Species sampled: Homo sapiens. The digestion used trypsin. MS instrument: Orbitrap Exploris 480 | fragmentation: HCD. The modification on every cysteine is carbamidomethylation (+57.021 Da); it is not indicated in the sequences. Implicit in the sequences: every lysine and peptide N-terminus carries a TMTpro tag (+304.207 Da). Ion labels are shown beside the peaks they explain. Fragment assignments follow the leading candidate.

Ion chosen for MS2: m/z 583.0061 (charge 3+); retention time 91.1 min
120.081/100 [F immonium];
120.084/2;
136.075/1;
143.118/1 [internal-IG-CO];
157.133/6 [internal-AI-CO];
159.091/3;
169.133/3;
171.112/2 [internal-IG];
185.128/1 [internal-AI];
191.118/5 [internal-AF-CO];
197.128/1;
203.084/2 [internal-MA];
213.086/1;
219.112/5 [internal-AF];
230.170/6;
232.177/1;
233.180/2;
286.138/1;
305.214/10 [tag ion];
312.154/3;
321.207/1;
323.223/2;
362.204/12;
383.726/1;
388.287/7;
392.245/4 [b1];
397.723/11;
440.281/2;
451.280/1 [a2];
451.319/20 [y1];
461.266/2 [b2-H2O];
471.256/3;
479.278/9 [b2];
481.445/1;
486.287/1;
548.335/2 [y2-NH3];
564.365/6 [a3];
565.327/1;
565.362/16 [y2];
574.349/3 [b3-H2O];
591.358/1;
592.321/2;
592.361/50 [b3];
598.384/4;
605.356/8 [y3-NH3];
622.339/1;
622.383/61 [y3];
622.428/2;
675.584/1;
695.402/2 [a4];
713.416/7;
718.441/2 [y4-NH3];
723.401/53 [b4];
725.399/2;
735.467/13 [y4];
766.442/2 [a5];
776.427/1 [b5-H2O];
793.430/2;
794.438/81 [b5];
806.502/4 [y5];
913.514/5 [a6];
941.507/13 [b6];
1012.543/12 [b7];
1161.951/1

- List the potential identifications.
  SSIMAFAIGNK - very strong

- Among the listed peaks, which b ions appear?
  b1, b2, b3, b4, b5, b6 and b7.

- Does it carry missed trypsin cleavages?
  No, none.

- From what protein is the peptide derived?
  Collagen alpha-3(VI) chain (COL6A3, P12111), residues 575 to 585.

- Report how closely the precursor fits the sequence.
  Calculated m/z 583.0071 implies an error of -1.7 ppm.